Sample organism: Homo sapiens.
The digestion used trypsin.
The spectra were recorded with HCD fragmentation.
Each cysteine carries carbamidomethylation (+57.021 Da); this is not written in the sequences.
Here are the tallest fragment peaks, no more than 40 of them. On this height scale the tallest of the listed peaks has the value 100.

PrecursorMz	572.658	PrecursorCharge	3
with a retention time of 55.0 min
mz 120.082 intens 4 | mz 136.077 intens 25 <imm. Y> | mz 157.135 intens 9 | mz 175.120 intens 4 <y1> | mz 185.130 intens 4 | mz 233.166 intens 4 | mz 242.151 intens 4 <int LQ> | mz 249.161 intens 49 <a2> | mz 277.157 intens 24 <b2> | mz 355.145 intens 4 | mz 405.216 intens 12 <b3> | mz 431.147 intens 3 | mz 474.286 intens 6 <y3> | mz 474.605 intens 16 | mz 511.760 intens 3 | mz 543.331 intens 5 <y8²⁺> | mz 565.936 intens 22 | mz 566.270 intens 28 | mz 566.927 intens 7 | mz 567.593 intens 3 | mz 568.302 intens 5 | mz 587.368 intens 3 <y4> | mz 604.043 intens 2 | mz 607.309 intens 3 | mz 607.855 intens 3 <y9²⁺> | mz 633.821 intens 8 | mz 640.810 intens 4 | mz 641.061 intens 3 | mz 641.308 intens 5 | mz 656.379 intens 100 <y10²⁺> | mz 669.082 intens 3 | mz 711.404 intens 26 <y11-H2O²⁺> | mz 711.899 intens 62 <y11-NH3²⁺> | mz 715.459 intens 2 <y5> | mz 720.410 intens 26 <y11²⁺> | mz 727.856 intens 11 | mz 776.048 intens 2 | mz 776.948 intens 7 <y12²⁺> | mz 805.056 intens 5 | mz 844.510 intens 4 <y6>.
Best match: YLQPEQIEKIWLR [99%]
Modified residues: none
Molecular formula: C81H126N20O21
Calculated monoisotopic mass: 1714.9406 Da
Bonds covered: 10 of 12
Organism: Homo sapiens
Neutral mass: 1714.952 Da
Residues the ladder does not order: Q6-I7, W11-L12